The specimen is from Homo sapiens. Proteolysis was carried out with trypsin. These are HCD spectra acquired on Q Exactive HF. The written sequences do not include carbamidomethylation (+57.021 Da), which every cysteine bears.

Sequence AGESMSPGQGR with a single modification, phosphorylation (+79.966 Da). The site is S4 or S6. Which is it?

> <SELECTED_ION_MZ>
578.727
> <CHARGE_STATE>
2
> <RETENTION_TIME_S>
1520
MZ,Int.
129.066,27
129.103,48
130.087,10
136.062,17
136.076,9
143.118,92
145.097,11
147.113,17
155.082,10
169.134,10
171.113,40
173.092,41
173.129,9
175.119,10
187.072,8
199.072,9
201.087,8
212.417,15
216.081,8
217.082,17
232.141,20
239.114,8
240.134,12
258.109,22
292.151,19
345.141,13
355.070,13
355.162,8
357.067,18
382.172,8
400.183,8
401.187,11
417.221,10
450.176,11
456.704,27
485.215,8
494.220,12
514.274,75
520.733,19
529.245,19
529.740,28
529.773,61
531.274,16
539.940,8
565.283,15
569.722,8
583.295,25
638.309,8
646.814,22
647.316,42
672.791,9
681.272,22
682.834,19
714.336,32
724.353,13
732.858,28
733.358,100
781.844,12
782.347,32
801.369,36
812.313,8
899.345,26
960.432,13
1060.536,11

Modification site S6, peptide AGESMS[Phospho]PGQGR. The observation of b4 at 345.141, y6 at 681.272 and y7 at 812.313 is consistent with S6 and inconsistent with S4.

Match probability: 99%
Peak annotations:
m/z 129.066: b2
m/z 175.119: y1
m/z 232.141: y2
m/z 258.109: b3
m/z 292.151: y6-H3PO4²⁺
m/z 345.141: b4
m/z 401.187: y8-H3PO4²⁺
m/z 417.221: y4
m/z 450.176: y8²⁺
m/z 494.220: y10-H3PO4²⁺
m/z 514.274: y5
m/z 529.740: prec-H3PO4²⁺
m/z 569.722: prec-H2O²⁺
m/z 583.295: y6-H3PO4
m/z 681.272: y6
m/z 714.336: y7-H3PO4
m/z 801.369: y8-H3PO4
m/z 812.313: y7
m/z 899.345: y8